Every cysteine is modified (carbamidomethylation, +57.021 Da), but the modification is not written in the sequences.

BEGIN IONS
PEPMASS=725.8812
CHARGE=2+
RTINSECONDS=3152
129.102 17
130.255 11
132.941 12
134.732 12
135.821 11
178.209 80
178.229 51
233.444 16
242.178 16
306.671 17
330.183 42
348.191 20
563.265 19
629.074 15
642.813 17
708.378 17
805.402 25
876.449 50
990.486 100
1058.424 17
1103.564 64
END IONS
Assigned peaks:
563.265  y5
805.402  y6 +K[+114.0429]
990.486  y8 +NA
1103.564  y9 +L
348.191  b3 +FSI
129.102  y1-H2O
330.183  b3-H2O
Match: FSILNAK[+114.0429]GEETK (fairly high)
Modifications: a diglycine remnant of ubiquitin on K7
Monoisotopic mass: 1449.7464 Da
Error: +1.0 ppm
Share of listed intensity explained: 46%
Backbone bonds with an ion: 4 of 11
Protein: Speckle-type POZ protein (SPOP, O43791)
Location: 104-115
Species: Homo sapiens
Neutral mass: 1449.748 Da

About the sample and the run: The sample was obtained from Homo sapiens. Digestion protease: trypsin. Instrument: Orbitrap Fusion Lumos; fragmentation: HCD.